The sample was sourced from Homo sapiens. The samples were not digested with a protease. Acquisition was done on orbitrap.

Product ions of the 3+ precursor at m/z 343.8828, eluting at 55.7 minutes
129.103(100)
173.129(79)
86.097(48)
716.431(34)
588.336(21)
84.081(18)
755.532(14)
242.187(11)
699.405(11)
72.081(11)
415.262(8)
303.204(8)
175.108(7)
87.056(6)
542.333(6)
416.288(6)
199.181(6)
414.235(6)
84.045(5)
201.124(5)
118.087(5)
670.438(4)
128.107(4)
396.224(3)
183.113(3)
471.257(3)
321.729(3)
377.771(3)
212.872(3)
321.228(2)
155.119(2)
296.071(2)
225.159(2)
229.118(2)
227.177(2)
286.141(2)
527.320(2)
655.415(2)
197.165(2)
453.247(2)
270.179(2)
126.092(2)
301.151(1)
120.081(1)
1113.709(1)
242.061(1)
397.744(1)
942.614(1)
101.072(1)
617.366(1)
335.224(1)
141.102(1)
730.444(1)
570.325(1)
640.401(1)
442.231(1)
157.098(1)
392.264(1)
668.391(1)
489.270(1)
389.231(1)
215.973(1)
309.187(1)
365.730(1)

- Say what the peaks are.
  118.087 = y1 +V, 175.108 = y2 +G, 303.204 = y3 +K, 416.288 = y4 +L, 588.336 = y6 +GD, 716.431 = y7 +K, 415.262 = y8 2+ +L, 201.124 = b2 +SL, 157.098 = y2-H2O, 570.325 = y6-H2O, 699.405 = y7-NH3, 183.113 = b2-H2O, 173.129 = a2, 199.181 = internal LL-CO, 227.177 = internal LL, 229.118 = internal DL, 242.187 = internal LK, 286.141 = internal GDL, 301.151 = internal KGD, 414.235 = internal LKGD, 72.081 = imm V, 84.081 = imm K-NH3, 86.097 = imm L/I

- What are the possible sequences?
  SLLKGDLKGV
Estimated probability: 0.99

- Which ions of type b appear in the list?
  b2.

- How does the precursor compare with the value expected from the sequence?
  Computed m/z 343.8816, giving +3.5 ppm error.